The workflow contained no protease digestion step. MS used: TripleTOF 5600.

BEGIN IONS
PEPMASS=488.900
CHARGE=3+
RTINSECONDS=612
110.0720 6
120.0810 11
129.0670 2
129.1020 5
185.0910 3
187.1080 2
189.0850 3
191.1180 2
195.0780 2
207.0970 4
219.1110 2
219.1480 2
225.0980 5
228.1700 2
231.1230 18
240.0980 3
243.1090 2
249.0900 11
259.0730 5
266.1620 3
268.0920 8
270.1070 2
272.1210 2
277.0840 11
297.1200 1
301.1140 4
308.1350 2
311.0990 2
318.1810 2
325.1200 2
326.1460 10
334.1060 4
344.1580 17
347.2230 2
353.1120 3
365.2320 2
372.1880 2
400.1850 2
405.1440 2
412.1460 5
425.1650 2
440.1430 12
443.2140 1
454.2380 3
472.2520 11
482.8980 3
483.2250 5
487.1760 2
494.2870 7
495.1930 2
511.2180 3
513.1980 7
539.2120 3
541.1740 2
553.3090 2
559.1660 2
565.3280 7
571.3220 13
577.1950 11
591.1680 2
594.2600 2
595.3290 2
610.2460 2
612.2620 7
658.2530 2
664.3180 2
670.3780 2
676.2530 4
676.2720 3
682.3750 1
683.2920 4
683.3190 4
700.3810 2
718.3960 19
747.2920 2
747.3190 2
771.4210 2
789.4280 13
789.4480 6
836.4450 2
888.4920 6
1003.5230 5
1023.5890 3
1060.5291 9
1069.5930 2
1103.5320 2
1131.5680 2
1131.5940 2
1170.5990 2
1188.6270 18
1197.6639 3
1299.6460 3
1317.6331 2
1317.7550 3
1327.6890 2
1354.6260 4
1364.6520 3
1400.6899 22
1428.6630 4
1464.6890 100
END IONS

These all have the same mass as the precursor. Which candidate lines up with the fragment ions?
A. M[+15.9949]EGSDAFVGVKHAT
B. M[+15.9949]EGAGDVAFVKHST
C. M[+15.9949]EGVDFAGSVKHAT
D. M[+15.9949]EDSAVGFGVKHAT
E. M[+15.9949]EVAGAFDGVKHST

Answer: B
Per candidate, the matched b and y ions number 4 for A, 17 for B, 4 for C, 2 for D and 7 for E.

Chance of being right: 0.99
Peak annotations:
110.07: immonium H
120.08: immonium F
189.09: y2-H2O
207.10: y2
249.09: a2
259.07: b2-H2O
270.11: b3-CH4SO
272.12: internal GDV
277.08: b2
301.11: internal GAGD
318.18: internal VAF
326.15: y3-H2O
334.11: b3
344.16: y3
365.23: internal VKH
405.14: b4
454.24: y4-H2O
472.25: y4
482.90: precursor-H2O^3
483.23: precursor-NH3^3
553.31: y5-H2O
571.32: y5
577.20: b6
612.26: b7-CH4SO
658.25: b7-H2O
664.32: b13-H2O^2
676.25: b7
700.38: y6-H2O
718.40: y6
747.29: b8
771.42: y7-H2O
789.43: y7
888.49: y8
1003.52: y9
1060.53: y10
1103.53: b11-H2O
1131.57: y11
1170.60: y12-H2O
1299.65: y13-H2O
1317.63: y13